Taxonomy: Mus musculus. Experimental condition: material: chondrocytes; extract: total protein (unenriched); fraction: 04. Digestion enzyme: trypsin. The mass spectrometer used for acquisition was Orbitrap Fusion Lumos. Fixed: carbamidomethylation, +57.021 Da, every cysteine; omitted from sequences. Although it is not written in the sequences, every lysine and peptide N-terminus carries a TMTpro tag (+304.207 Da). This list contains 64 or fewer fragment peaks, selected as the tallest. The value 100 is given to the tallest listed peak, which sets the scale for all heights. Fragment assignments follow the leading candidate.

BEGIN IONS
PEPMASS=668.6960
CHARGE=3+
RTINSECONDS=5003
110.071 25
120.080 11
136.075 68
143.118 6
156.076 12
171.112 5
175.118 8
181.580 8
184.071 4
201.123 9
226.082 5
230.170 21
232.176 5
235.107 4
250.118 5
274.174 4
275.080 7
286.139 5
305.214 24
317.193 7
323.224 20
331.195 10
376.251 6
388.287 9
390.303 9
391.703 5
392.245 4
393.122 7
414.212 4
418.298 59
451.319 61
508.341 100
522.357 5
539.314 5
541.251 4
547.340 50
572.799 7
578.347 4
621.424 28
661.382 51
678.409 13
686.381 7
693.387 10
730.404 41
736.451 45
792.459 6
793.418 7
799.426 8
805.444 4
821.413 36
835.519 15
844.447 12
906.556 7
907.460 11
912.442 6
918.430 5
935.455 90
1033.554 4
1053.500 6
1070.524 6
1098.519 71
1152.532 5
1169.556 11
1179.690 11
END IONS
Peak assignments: [(451.319, "y1+"), (508.341, "y2+"), (621.424, "y3+"), (736.451, "y4+"), (835.519, "y5+"), (906.556, "y6+"), (418.298, "b1+"), (547.340, "b2+"), (661.382, "b3+"), (821.413, "b4+"), (935.455, "b5+"), (1098.519, "b6+"), (1169.556, "b7+"), (918.430, "b5-NH3+"), (1152.532, "b7-NH3+"), (390.303, "a1+"), (793.418, "a4+"), (907.460, "a5+"), (1070.524, "a6+"), (143.118, "int AV-CO"), (171.112, "int AV"), (235.107, "int YA"), (275.080, "int NC"), (286.139, "int AVD"), (136.075, "Y immonium"), (305.214, "cleaved tag")]
Putative IDs: {"LENCNYAVDLGK": "99%"}
PTMs: only the fixed ones; Molecular formula: C75[13C]14H144N18[15N]4O27S; Monoisotopic mass: 2003.0643 Da; Mass error: +0.9 ppm; Intensity explained: 70%